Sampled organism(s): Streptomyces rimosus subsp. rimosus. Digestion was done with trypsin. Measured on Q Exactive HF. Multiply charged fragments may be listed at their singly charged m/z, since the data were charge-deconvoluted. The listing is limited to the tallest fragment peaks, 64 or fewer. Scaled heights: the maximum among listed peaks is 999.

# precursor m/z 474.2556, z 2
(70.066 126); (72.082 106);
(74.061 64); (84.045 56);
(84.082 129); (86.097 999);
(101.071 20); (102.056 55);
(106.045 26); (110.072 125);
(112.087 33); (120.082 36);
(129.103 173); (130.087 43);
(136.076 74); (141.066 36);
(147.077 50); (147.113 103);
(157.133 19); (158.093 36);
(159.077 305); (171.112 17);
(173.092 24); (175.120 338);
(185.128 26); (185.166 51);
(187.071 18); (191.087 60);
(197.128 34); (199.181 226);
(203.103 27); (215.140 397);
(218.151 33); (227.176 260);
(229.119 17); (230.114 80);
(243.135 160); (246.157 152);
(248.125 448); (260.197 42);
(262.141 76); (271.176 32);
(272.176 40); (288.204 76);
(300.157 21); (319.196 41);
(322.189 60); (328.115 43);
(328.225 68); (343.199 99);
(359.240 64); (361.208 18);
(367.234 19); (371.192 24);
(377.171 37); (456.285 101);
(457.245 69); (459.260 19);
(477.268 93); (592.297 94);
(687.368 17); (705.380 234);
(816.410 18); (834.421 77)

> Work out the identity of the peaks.
147.113 -> y(1), 218.151 -> y(2), 319.196 -> y(3), 477.268 -> y(5), 592.297 -> y(6), 705.380 -> y(7), 834.421 -> y(8), 243.135 -> b(2), 129.103 -> y(1)-18, 130.087 -> y(1)-17, 459.260 -> y(5)-18, 687.368 -> y(7)-18, 816.410 -> y(8)-18, 215.140 -> a(2), 328.225 -> a(3), 74.061 -> imm. T, 84.045 -> imm. E-18, 84.082 -> imm. K-17, 86.097 -> imm. L/I, 102.056 -> imm. E

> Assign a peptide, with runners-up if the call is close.
LELDGTTAK (high, 99%)

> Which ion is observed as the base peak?
At m/z 86.097 the ion is imm. L/I, which denotes the immonium ion of leucine or isoleucine.

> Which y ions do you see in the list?
y1, y2, y3, y5, y6, y7 and y8.